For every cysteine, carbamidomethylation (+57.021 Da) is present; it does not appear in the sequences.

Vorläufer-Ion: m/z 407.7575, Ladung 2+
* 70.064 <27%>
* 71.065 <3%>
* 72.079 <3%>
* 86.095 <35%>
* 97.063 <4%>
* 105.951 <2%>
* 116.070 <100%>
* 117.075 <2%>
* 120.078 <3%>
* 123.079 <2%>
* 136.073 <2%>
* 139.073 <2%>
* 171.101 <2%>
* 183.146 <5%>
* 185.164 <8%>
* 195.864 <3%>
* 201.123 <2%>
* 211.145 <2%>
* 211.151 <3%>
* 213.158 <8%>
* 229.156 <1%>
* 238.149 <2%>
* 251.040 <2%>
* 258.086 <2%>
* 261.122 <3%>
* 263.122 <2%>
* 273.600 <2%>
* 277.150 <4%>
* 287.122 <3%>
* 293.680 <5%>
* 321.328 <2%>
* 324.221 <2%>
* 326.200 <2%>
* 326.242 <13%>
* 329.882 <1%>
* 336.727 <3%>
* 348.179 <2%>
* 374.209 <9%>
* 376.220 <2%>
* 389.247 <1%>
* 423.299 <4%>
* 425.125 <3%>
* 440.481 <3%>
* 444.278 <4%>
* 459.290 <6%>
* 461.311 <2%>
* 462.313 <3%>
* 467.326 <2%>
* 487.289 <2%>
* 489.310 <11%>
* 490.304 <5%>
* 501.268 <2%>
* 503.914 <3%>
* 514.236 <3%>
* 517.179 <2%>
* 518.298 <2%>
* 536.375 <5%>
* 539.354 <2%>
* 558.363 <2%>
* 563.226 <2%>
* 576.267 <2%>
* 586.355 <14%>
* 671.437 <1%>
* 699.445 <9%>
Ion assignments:
116.070 → y1+
229.156 → y2+
326.200 → y3+
213.158 → b2+
326.242 → b3+
489.310 → b4+
586.355 → b5+
699.445 → b6+
211.145 → y2-H2O+
185.164 → a2+
461.311 → a4+
558.363 → a5+
261.122 → int(YP)
376.220 → int(VIY)
487.289 → int(IYPI)
70.064 → P immonium
72.079 → V immonium
86.095 → L/I immonium
136.073 → Y immonium
Proposed sequence: IVIYPIP
Confidence in the match: fair
Neutral mass: 813.500 Da

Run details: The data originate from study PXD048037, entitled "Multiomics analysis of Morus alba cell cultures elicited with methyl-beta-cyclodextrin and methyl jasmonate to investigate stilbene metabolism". This one is from Morus alba. The sample: material: suspension culture cells; extract: total protein, phenol extraction, tryptic digest. The protease used was trypsin. These are CID spectra acquired on 6550 iFunnel Q-TOF LC/MS.